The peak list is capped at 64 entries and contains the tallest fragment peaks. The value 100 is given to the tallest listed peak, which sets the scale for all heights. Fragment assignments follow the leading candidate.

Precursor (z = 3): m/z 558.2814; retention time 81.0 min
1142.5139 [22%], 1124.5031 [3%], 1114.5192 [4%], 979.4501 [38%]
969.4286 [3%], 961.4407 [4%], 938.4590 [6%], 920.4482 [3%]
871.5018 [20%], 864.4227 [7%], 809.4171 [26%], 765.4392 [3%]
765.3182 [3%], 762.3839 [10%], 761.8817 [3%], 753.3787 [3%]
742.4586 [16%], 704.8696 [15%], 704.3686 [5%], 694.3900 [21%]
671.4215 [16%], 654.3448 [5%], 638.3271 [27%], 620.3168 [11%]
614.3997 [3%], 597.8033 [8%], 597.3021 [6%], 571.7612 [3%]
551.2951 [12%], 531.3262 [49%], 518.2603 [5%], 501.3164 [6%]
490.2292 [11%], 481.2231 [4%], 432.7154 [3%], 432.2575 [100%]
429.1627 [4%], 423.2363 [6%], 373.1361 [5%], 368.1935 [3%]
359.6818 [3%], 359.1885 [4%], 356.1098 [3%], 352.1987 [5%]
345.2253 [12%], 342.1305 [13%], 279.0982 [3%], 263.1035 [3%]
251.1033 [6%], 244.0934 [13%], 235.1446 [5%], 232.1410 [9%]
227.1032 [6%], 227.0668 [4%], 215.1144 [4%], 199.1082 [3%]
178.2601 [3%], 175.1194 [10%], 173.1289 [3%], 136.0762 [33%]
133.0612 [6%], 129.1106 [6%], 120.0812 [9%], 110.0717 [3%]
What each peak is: 432.2575 y4 | 531.3262 y5 | 979.4501 b9 | 136.0762 imm Y | 638.3271 b6 | 809.4171 y7 | 1142.5139 b10 | 694.3900 y6 | 342.1305 internal PED | 551.2951 b5 | 345.2253 y3 | 620.3168 b6-H2O | 490.2292 b9^2 | 175.1194 y1 | 232.1410 y2 | 864.4227 b8 | 938.4590 y8 | 251.1033 internal DY-CO | 423.2363 b4 | 227.1032 internal PE | 518.2603 y9^2 | 352.1987 b3 | 215.1144 y2-NH3 | 359.1885 b7-H2O^2 | 429.1627 internal SPED | 1114.5192 a10 | 481.2231 b9-H2O^2 | 961.4407 b9-H2O | 1124.5031 b10-H2O | 279.0982 internal DY | 571.7612 b10^2 | 920.4482 y8-H2O | 199.1082 internal PE-CO | 368.1935 b7^2 | 432.7154 b8^2 | 110.0717 imm H | 359.6818 b7-NH3^2
Peptide call: ITHAQSPEDYVSIGR
How sure: 99%
Mods: none
Molecular formula: C72H113N21O25
Explained intensity: 73%
Bonds covered: 12 of 14
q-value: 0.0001
Neutral mass: 1671.822 Da
Order not fixed by the main ion series: I1-H3

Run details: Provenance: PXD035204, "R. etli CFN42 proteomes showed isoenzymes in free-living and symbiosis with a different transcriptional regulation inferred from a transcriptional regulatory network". Source species: Rhizobium etli CFN 42. Sample details: strain: CFN42; material: free-living cells; setting: free-living culture; time: 6 h growth; medium: minimal medium with ammonium chloride and succinate. The peptides result from digestion with trypsin. Instrument: LTQ; fragmentation: HCD.